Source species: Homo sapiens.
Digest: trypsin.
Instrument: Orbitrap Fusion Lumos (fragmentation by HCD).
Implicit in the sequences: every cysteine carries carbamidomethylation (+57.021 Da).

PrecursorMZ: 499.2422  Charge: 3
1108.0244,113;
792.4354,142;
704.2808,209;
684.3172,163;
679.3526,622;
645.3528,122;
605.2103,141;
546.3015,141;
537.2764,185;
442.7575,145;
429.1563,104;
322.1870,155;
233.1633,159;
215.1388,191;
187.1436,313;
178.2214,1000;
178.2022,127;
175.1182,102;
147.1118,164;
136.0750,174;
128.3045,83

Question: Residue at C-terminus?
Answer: Arginine [R].

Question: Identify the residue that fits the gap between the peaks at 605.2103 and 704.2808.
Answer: Measured gap 99.0705 versus residue mass 99.0684: a match to valine (V).

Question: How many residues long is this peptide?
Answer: It has 11 residues.

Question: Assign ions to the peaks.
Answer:
ion	m/z
y1 +R	175.1182
y2 +F	322.1870
y4 +DK[GG]	679.3526
y5 +I	792.4354
b5	605.2103
b6 +V	704.2808
immonium Y	136.0750

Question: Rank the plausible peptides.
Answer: SCHYGVIDK[GG]FR
Posterior probability: 99%